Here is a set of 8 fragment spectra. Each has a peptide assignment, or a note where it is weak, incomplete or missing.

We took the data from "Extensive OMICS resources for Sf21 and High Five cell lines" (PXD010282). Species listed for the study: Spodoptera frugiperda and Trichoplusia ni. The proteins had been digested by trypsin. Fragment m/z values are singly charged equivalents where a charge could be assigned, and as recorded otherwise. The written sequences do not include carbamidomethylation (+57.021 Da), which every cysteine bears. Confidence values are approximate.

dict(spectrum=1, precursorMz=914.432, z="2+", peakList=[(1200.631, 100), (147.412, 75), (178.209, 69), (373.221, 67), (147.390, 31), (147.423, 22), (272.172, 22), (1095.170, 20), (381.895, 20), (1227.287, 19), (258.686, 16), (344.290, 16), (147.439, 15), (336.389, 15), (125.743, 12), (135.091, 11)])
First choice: (pyro)-QLDCQPMNCLLVTPR (prob. 60%)
Ions assigned: 272.172: y2, 373.221: y3, 1200.631: y10

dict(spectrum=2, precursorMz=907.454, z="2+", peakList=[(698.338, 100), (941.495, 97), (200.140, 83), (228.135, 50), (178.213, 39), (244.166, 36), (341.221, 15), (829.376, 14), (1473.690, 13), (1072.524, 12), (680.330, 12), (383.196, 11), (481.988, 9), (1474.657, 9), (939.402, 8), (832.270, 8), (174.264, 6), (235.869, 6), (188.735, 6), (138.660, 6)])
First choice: NILGNETMPGLDLSDPK (prob. 90%)
Mods: none; Molecular formula: C77H128N20O28S; Matched intensity: 57%; Bonds covered: 4 of 16; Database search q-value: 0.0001
Ions assigned: 200.140: a2, 228.135: b2, 244.166: y2, 341.221: b3, 383.196: internal PGLD, 941.495: y9, 1473.690: y14

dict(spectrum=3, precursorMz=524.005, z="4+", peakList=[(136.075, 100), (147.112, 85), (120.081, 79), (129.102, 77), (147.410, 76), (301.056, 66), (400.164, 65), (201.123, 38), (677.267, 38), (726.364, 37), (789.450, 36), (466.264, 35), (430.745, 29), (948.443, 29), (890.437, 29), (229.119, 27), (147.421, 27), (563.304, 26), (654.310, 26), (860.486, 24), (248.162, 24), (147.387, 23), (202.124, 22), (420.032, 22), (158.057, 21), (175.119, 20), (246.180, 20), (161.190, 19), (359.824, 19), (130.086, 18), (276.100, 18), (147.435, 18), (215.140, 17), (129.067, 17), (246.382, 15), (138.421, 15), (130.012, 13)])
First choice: DFHYNEQDLAAGKNEITK (prob. 90%)
Mods: none; Molecular formula: C91H137N25O32; Matched intensity: 56%; Bonds covered: 7 of 17; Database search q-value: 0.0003
Ions assigned: 120.081: Imm-F, 129.067: internal AG, 129.102: y1-H2O, 130.086: y1-NH3, 136.075: Imm-Y, 147.112: y1, 201.123: internal DL-CO, 215.140: internal IT, 229.119: internal DL, 248.162: y2, 400.164: b3, 430.745: y8²⁺, 466.264: y9²⁺, 677.267: b5, 789.450: y7, 860.486: y8

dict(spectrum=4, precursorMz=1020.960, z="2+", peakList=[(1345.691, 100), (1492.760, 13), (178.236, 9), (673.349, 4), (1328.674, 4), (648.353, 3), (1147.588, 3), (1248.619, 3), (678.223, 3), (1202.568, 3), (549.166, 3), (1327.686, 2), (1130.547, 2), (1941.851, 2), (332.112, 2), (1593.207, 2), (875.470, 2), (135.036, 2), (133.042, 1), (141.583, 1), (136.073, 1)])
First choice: GCDDTFPTQGSQVSLLCR (prob. 90%)
Mods: only the fixed ones; Molecular formula: C83H133N25O31S2; Matched intensity: 88%; Bonds covered: 6 of 17; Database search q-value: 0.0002
Ions assigned: 133.042: Imm-C(cam), 332.112: internal DDT, 549.166: b5, 648.353: y5, 673.349: y12²⁺, 678.223: b6-H2O, 875.470: y7, 1130.547: y10-NH3, 1147.588: y10, 1248.619: y11, 1327.686: y12-H2O, 1328.674: y12-NH3, 1345.691: y12, 1492.760: y13

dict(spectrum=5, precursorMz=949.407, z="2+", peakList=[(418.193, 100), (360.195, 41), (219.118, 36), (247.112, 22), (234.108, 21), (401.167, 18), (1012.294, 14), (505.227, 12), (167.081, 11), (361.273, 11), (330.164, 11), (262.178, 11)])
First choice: M(ox)VLANTENSGSGTDSPSTN (prob. 90%)
Mods: oxidation on M1; Molecular formula: C73H120N22O35S; Matched intensity: 81%; Bonds covered: 5 of 18; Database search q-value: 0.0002
Ions assigned: 219.118: a2, 234.108: y2, 247.112: b2, 360.195: b3, 401.167: y4-NH3, 418.193: y4, 505.227: y5

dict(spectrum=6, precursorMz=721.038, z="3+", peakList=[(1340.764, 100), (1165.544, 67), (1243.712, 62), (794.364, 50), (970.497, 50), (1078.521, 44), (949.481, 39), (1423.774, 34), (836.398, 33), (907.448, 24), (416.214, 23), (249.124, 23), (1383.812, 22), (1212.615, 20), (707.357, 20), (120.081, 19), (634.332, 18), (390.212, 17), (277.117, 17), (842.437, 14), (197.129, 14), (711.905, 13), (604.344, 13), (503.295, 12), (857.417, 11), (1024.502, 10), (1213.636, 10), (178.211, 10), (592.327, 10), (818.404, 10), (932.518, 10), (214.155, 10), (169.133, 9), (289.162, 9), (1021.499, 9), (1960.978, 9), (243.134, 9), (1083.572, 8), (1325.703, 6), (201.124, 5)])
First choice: LSELRNEQLELEDSSSALK (prob. 99%)
Mods: none; Molecular formula: C90H153N25O36; Matched intensity: 30%; Bonds covered: 9 of 18; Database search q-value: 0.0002
Ions assigned: 201.124: b2, 592.327: y6, 707.357: y7, 836.398: y8, 842.437: b7, 949.481: y9, 970.497: b8, 1024.502: y18²⁺, 1078.521: y10, 1083.572: b9, 1212.615: b10, 1325.703: b11, 1960.978: y17

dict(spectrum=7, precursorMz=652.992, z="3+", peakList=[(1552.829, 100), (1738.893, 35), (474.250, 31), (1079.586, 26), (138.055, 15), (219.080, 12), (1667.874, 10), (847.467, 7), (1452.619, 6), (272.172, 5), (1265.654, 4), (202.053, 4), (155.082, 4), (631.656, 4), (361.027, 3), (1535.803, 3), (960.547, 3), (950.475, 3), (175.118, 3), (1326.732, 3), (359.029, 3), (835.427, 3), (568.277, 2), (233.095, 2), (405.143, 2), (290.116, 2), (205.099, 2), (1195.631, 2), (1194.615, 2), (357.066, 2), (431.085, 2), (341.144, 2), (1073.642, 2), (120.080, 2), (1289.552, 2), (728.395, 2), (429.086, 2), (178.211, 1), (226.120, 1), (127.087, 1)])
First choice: AM(ox)ADPEVQQILRDPAMR (prob. 90%)
Mods: oxidation on M2; Molecular formula: C81H137N25O27S2; Matched intensity: 63%; Bonds covered: 7 of 16; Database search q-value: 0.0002
Ions assigned: 155.082: b2-CH4SO, 175.118: y1, 219.080: b2, 226.120: b3-CH4SO, 290.116: b3, 341.144: b4-CH4SO, 405.143: b4, 474.250: y4, 631.656: precursor-CH4SO³⁺, 728.395: y12²⁺, 1326.732: y11, 1535.803: y13-NH3, 1552.829: y13, 1738.893: y15

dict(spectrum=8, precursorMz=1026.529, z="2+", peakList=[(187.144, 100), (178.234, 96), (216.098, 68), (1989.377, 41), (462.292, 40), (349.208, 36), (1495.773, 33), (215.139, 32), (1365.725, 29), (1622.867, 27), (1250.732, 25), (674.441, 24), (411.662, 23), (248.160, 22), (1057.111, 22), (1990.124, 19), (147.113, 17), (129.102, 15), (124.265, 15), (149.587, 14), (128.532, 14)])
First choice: TISQQEDSNVEFVILTTK (prob. 90%)
Mods: none; Molecular formula: C89H146N22O33; Matched intensity: 54%; Bonds covered: 7 of 17; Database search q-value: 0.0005
Ions assigned: 129.102: y1-H2O, 147.113: y1, 187.144: a2, 215.139: b2, 216.098: internal SQ, 248.160: y2, 349.208: y3, 462.292: y4, 674.441: y6, 1365.725: y12